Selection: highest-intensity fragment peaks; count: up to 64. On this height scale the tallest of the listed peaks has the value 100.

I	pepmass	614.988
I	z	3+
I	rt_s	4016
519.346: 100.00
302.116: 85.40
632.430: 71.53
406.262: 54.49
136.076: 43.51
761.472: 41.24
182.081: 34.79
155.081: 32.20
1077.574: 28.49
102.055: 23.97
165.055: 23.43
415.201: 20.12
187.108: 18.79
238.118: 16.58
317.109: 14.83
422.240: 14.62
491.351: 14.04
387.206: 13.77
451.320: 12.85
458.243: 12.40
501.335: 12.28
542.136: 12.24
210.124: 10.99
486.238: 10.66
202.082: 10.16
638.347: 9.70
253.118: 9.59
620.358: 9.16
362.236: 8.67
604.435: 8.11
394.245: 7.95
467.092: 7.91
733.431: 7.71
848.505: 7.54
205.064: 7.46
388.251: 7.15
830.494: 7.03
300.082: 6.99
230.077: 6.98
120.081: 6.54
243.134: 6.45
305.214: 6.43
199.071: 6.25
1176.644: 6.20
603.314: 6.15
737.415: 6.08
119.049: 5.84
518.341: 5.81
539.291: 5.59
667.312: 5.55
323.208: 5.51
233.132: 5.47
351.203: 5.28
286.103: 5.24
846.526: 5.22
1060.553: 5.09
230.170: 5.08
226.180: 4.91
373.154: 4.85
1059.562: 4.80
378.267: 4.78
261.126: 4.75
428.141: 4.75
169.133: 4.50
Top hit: (tmtpro)-TILESNDVPGM(ox)LAY - 80%; alternatively (tmtpro)-TILESNDVP(ox)GMLAY - 15%
Organism: Homo sapiens
Explained peaks (first sequence): 102.055 -> immonium E, 136.076 -> immonium Y, 155.081 -> internal PG, 182.081 -> y1+, 202.082 -> internal SN, 205.064 -> internal GM(ox), 230.077 -> internal ND, 233.132 -> internal M(ox)L-CO, 243.134 -> internal LE, 253.118 -> y2+, 261.126 -> internal M(ox)L, 302.116 -> internal PGM(ox), 305.214 -> whole tag, 317.109 -> internal SND, 378.267 -> a1+, 406.262 -> b1+, 415.201 -> internal PGM(ox)L, 486.238 -> internal PGM(ox)LA, 491.351 -> a2+, 501.335 -> b2-H2O+, 519.346 -> b2+, 603.314 -> y6-CH4SO+, 604.435 -> a3+, 632.430 -> b3+, 667.312 -> y6+, 761.472 -> b4+, 830.494 -> b5-H2O+, 848.505 -> b5+, 1059.562 -> b7-H2O+, 1060.553 -> b7-NH3+, 1077.574 -> b7+, 1176.644 -> b8+

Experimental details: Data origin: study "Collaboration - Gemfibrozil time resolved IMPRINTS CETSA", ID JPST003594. The specimen is from Homo sapiens. Conditions of this sample: strain: PC3; fraction: 8. Proteins were digested with trypsin. Spectra were recorded on Q Exactive using HCD fragmentation.